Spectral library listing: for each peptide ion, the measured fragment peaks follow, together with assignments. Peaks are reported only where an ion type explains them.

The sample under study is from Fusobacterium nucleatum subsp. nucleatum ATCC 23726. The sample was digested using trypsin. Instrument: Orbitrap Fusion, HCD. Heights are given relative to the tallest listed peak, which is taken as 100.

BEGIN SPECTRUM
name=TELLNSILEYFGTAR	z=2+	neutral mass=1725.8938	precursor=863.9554
# | mz | rel_int | Annotation
1 | 175.119 | 11 | y1
2 | 199.181 | 9 | LL-28 internal
3 | 201.124 | 4 | SI internal
4 | 202.083 | 5 | NS internal
5 | 203.103 | 30 | a2
6 | 215.139 | 6 | EL-28 internal
7 | 227.176 | 7 | LL internal
8 | 228.135 | 4 | LN internal
9 | 231.098 | 100 | b2
10 | 243.134 | 7 | EL internal
11 | 246.157 | 4 | y2
12 | 297.156 | 7 | LNS-18 internal
13 | 315.167 | 8 | LNS internal
14 | 326.172 | 8 | b3-18
15 | 344.182 | 47 | b3
16 | 404.226 | 13 | y4
17 | 443.251 | 5 | SILE internal
18 | 457.267 | 5 | b4
19 | 526.288 | 8 | y9-18^2
20 | 534.268 | 4 | y5-17
21 | 551.295 | 14 | y5
22 | 714.359 | 33 | y6
23 | 843.401 | 31 | y7
24 | 956.485 | 65 | y8
25 | 1069.569 | 25 | y9
26 | 1156.600 | 35 | y10
27 | 1252.633 | 5 | y11-18
28 | 1253.620 | 13 | y11-17
29 | 1270.644 | 51 | y11
30 | 1366.704 | 5 | y12-17
31 | 1383.728 | 18 | y12
32 | 1496.812 | 5 | y13
END SPECTRUM
Confidence: 0.99

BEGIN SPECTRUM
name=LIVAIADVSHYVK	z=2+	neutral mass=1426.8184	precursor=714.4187
# | mz | rel_int | Annotation
1 | 129.102 | 14 | y1-18
2 | 130.086 | 8 | y1-17
3 | 136.076 | 29 | imm Y
4 | 143.118 | 11 | VA-28 internal
5 | 147.113 | 14 | y1
6 | 157.134 | 10 | AI-28 internal
7 | 171.113 | 17 | VA internal
8 | 185.129 | 9 | AI internal
9 | 185.165 | 8 | IV-28 internal
10 | 199.181 | 100 | a2
11 | 213.160 | 9 | IV internal
12 | 225.099 | 6 | SH internal
13 | 227.176 | 97 | b2
14 | 284.197 | 26 | IVA internal
15 | 300.156 | 8 | IAD internal
16 | 301.130 | 9 | HY internal
17 | 326.244 | 34 | b3
18 | 369.287 | 11 | a4
19 | 388.162 | 11 | SHY internal
20 | 397.282 | 22 | b4
21 | 409.246 | 9 | y3
22 | 487.231 | 9 | VSHY internal
23 | 546.304 | 18 | y4
24 | 633.337 | 22 | y5
25 | 732.405 | 22 | y6
26 | 847.432 | 25 | y7
27 | 918.469 | 55 | y8
28 | 1031.552 | 28 | y9
29 | 1102.589 | 33 | y10
30 | 1201.657 | 27 | y11
END SPECTRUM
Confidence: 0.99